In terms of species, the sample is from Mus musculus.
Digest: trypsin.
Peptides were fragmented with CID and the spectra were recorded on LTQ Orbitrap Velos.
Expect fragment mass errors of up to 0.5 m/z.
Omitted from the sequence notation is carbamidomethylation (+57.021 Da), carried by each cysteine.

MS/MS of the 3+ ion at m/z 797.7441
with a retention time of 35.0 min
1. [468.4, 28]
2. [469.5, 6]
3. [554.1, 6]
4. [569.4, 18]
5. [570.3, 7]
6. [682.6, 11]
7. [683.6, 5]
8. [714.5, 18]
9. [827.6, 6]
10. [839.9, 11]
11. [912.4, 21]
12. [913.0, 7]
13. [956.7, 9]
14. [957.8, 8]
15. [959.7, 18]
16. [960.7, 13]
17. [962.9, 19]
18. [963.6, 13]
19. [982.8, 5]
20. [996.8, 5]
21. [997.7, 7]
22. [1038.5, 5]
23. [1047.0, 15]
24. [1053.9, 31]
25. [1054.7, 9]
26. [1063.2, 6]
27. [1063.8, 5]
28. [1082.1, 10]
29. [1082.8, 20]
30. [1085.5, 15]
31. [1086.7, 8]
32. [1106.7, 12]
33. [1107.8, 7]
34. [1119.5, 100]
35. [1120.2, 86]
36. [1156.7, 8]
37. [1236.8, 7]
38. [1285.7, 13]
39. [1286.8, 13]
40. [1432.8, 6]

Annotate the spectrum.
- y4, 468.4
- y5, 569.4
- y6, 682.6
- y8, 959.7
- y9, 1106.7
- y9²⁺, 554.1
- y14²⁺, 839.9
- y19²⁺, 1082.1
- b7, 714.5
- b8, 827.6
- b9, 956.7
- b10, 1085.5
- b11, 1156.7
- b12, 1285.7
- b13, 1432.8
- b16²⁺, 912.4
- b17²⁺, 962.9
- b20²⁺, 1119.5
- b19-H2O²⁺, 1053.9
- y4 13C, 469.5
- y5 13C, 570.3
- y6 13C, 683.6
- y8 13C, 960.7
- b10 13C, 1086.7
- y9 13C, 1107.8
- b12 13C, 1286.8

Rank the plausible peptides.
DLAEEGVLEEAEFYNITSLIK[Label:13C(6)15N(2)], probability 99%